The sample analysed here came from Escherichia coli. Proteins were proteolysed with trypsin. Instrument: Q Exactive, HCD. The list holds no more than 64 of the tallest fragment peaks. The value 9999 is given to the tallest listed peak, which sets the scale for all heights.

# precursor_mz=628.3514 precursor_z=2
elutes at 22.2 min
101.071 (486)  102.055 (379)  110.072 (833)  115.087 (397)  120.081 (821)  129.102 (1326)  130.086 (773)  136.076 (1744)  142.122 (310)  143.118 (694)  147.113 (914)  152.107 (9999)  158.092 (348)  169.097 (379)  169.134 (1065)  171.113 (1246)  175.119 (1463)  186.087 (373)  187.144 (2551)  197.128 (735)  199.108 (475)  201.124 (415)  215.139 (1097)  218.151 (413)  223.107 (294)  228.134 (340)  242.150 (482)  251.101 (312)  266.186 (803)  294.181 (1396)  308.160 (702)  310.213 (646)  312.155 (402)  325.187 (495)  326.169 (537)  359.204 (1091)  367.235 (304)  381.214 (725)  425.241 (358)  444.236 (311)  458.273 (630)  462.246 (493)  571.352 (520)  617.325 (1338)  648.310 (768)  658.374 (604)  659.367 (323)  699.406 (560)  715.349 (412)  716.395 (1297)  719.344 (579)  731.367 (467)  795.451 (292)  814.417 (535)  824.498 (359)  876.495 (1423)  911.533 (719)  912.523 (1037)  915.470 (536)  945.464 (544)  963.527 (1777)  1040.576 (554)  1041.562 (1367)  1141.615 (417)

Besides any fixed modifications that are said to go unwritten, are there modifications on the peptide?
Yes. Present: crotonylation on K4.

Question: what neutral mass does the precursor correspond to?
Result 1254.688 Da; calc: (m/z − 1.00728) × 2.

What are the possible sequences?
1. TLEK(cr)VAEIER, 0.99

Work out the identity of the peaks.
y1 = 175.119 | y5 = 617.325 | y6 = 716.395 | y7 = 912.523 | y8 = 1041.562 | b2 = 215.139 | y1-NH3 = 158.092 | b2-H2O = 197.128 | b3-H2O = 326.169 | a2 = 187.144 | int(K(cr)VA) = 367.235 | int(EK(cr)V) = 425.241 | Imm-E = 102.055

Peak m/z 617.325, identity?
That peak, m/z 617.325, is y5: the last 5 residues (AEIER), charge 1+.